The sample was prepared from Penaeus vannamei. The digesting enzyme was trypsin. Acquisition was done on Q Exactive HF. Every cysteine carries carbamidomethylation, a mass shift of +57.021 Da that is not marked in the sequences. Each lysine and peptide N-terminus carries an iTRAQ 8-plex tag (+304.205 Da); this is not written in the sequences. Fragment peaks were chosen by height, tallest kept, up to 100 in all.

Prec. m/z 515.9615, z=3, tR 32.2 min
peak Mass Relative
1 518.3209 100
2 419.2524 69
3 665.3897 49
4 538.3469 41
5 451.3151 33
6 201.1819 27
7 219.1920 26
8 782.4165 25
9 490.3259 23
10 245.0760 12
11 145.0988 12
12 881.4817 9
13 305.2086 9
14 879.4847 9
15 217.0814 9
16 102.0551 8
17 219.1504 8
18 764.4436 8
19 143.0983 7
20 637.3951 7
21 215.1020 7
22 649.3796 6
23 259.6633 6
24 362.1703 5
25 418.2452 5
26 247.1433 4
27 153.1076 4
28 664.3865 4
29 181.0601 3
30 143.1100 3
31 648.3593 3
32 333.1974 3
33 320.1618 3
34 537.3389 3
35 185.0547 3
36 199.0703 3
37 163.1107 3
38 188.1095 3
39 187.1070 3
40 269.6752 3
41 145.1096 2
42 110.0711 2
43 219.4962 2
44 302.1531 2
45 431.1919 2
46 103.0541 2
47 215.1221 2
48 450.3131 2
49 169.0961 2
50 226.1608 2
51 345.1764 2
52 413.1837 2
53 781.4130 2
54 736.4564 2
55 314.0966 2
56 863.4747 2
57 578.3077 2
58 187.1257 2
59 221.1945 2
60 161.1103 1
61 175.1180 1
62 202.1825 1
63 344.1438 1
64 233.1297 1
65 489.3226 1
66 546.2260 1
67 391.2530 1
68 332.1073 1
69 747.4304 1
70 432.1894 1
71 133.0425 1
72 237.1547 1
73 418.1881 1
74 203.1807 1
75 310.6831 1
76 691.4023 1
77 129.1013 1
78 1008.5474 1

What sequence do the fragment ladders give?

The neutral mass is 1544.863 Da for the 3+ precursor at m/z 515.9615.

The y ladder begins at 19.018 (water plus a proton) and is read from the C-terminus:
y1 451.3151: +432.2973 = K(+304.21)
y2 538.3469: +87.0318 = S
y4 782.4165: +244.0696 = possibly D + E, or M(+15.99) + P
y5 881.4817: +99.0652 = V
MH+ - last y ion: 664.39 = residues left unassigned

Start at 1.007 (a proton) and follow the b series from the N-terminus:
b1 419.2524: +418.2451 = N with the terminal +304.21
b2 518.3209: +99.0685 = V
b3 665.3897: +147.0688 = F
b5 879.4847: +214.0950 = possibly D + V
From the final b ion to the whole peptide (MH+ minus water): 648.37 = residues left unassigned

The complement of y 782.4165 lies 115.02 from b 879.4847: D
The complement of y 538.3469 lies 129.05 from b 879.4847: E

It matches NVFVDESK, which is 1544.866 Da by calculation.

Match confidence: 0.99
Annotation: 102.0551 [imm E] | 187.1070 [internal VD-CO] | 199.0703 [internal ES-H2O] | 215.1020 [internal VD] | 217.0814 [internal ES] | 226.1608 [y1++] | 245.0760 [internal DE] | 247.1433 [internal VF] | 269.6752 [y2++] | 305.2086 [whole tag] | 314.0966 [internal DES-H2O] | 332.1073 [internal DES] | 344.1438 [internal VDE] | 362.1703 [internal FVD] | 391.2530 [a1] | 419.2524 [b1] | 451.3151 [y1] | 490.3259 [a2] | 518.3209 [b2] | 538.3469 [y2] | 637.3951 [a3] | 648.3593 [b3-NH3] | 649.3796 [y3-H2O] | 665.3897 [b3] | 747.4304 [b4-NH3] | 782.4165 [y4] | 863.4747 [y5-H2O] | 879.4847 [b5] | 881.4817 [y5]